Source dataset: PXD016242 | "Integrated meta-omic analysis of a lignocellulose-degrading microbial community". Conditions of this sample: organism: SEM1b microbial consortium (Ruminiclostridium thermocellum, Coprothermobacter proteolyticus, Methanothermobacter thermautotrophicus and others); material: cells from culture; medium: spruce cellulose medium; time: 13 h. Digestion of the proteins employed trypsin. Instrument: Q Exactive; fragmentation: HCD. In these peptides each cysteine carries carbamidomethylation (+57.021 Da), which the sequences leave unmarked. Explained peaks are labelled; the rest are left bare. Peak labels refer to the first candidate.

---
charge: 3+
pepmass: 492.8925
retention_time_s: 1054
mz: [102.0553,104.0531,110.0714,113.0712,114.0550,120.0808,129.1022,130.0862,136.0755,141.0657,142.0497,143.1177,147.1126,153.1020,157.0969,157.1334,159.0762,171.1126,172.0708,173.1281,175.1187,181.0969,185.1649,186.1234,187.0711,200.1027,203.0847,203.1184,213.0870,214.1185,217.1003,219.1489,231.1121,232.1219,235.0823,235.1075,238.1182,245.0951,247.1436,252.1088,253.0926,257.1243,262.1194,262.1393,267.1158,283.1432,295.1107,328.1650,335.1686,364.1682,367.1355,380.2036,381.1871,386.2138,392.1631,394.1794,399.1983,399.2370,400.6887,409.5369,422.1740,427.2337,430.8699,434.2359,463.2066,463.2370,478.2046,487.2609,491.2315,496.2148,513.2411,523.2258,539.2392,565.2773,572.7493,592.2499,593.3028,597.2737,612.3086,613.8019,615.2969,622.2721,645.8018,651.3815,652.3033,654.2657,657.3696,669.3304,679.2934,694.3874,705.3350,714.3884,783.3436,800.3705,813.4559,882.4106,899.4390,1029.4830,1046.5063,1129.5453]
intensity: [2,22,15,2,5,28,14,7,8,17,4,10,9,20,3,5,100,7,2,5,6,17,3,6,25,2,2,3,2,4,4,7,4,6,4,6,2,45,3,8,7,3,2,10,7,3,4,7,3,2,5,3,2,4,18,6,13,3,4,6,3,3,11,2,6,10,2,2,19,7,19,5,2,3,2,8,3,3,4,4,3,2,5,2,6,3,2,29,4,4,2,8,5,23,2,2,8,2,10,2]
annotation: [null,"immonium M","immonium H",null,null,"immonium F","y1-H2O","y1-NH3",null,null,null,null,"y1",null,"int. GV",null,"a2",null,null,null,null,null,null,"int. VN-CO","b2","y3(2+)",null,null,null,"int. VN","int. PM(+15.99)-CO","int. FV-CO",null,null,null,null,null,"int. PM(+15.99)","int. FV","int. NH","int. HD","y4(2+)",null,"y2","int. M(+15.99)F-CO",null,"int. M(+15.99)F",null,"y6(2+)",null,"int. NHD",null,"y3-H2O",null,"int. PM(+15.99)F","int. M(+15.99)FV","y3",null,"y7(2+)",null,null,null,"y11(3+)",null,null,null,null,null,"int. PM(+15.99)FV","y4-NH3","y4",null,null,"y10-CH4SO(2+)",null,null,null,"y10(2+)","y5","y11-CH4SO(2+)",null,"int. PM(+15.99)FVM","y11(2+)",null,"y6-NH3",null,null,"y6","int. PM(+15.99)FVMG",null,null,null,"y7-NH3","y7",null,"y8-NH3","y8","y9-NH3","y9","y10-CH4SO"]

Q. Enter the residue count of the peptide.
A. Number of residues: 13.

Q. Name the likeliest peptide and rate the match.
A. DAPM(+15.99)FVMGVNHDK
Estimated probability: 0.99
Lower-ranked matches: none found